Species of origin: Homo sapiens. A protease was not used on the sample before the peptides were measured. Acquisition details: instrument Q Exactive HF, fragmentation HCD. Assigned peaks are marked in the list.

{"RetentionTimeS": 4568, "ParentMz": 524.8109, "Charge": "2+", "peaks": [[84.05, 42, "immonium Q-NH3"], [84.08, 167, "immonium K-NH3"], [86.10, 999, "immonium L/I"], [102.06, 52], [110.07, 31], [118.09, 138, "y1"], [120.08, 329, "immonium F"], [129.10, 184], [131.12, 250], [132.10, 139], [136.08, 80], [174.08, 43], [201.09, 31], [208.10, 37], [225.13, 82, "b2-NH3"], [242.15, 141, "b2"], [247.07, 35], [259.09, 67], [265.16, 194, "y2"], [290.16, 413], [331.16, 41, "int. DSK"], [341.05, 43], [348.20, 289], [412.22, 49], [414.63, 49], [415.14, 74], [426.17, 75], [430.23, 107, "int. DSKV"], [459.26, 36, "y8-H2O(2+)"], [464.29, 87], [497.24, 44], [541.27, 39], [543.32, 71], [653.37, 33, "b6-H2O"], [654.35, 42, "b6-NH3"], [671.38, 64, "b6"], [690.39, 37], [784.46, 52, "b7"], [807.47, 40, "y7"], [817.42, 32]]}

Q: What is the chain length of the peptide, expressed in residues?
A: 9 residues long.

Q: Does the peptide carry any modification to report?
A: No reportable modification.

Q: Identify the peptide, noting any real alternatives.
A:
- LQDSKVIFV: very likely, 95%

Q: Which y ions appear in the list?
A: y1, y2 and y7.

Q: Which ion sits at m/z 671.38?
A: m/z 671.38 is assigned as b6, that is, the first 6 residues (LQDSKV), charge 1+.

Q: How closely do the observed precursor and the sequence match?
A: Compared with the calculated m/z (524.8055), the error amounts to +10.3 ppm.

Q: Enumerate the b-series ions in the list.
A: b2, b6 and b7.